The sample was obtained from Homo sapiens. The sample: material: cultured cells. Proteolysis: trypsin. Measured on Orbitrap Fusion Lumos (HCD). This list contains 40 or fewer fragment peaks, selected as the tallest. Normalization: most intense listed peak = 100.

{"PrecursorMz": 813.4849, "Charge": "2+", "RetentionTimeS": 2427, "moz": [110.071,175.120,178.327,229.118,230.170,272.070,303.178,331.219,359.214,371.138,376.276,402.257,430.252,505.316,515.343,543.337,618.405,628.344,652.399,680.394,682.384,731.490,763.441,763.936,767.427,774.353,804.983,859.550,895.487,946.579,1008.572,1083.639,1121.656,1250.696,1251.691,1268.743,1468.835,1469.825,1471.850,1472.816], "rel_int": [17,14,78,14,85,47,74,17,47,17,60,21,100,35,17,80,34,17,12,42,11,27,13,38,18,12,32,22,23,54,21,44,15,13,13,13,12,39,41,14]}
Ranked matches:
- (tmt)-EAIHSQLLEK(tmt) - 0.99
Mods: a TMT 6/10/11-plex tag on the N-terminus and a TMT 6/10/11-plex tag on K10; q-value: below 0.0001; Protein match: Prefoldin subunit 1 (PFDN1, O60925); Position in protein: 74-83; Measured neutral mass: 1624.955 Da
Identified fragments:
ion	m/z
y1	376.28
y2	505.32
y3	618.41
y4	731.49
y5	859.55
y6	946.58
y7	1083.64
b1	359.21
b2	430.25
b3	543.34
b4	680.39
b5	767.43
b6	895.49
b7	1008.57
b8	1121.66
b9	1250.70
a1	331.22
a2	402.26
a3	515.34
a4	652.40
H immonium	110.07
whole tag	230.17
b9 isotope	1251.69